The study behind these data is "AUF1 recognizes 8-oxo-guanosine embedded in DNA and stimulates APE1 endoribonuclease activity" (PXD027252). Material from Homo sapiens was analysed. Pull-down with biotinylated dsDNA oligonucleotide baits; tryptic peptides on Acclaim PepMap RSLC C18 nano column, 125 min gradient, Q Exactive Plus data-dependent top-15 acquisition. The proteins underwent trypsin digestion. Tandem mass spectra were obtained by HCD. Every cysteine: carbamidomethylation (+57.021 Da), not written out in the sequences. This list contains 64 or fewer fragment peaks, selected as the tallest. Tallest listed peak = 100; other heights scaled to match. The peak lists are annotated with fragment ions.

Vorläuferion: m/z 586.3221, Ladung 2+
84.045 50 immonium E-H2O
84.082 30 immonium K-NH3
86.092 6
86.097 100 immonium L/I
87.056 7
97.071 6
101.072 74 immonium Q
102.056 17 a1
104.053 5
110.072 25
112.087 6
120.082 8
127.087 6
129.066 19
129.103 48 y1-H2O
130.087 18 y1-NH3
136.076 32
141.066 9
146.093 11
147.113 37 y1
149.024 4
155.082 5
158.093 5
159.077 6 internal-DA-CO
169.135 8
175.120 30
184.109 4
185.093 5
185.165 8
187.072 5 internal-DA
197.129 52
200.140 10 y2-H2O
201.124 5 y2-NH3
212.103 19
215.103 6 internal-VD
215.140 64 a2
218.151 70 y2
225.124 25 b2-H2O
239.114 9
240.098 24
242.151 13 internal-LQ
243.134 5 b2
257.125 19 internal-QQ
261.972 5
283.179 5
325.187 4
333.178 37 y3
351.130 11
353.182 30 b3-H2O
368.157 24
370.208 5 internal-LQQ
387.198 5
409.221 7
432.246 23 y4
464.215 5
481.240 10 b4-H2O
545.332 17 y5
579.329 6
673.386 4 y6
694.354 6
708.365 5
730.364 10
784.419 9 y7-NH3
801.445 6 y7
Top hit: ELQQQLVDAK
Estimated probability: 99%
Close rivals: none
Calculated monoisotopic mass: 1170.6245 Da | Intensity explained: 65% | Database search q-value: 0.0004 | Protein: Gamma-taxilin (TXLNG, Q9NUQ3) | Location: 298-307